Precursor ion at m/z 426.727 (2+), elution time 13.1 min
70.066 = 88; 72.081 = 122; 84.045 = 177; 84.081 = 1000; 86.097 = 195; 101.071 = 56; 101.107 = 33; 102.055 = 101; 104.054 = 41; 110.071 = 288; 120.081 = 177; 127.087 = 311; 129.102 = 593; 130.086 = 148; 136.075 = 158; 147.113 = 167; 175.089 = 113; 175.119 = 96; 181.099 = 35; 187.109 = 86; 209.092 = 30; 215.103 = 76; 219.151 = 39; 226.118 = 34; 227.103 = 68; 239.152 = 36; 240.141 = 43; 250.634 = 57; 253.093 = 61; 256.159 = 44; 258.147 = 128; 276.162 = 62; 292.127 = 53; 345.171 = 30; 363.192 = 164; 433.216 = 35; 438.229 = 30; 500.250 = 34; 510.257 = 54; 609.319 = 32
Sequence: KDVFSEK - near certain, 99%
Intensity explained: 59%
Cleavages seen: 4 of 6
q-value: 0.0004
Protein match: Guanine nucleotide-binding protein G(t) subunit alpha-1 (Gnat1, P20612)
Taxon: Mus musculus
Observed mass: 851.439 Da
Peak assignments:
ion	m/z
imm V	72.081
imm E-H2O	84.045
imm K-NH3	84.081
a1	101.107
imm E	102.055
imm F	120.081
y1-H2O	129.102
y1-NH3	130.086
y1	147.113
b2-H2O	226.118
b2-NH3	227.103
y2-H2O	258.147
y3-H2O	345.171
y3	363.192
y4	510.257
y5	609.319

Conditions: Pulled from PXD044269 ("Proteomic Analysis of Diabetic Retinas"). Species of origin: Mus musculus. The study asks how diabetes changes the retinal proteome and O-glycoproteome in mice. Retinas from streptozotocin-induced diabetic and vehicle-treated control mice were taken 12 weeks after injection and analysed by global GeLC-MS/MS proteomics, with a separate O-glycan enriched workflow. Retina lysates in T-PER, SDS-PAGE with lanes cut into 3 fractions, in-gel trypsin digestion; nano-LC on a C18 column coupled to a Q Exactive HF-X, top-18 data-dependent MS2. Sample details: strain: C57BL/6J; material: retina; extract: global proteome (no glycan enrichment). Proteolytic enzyme: trypsin. The fragments were produced by HCD.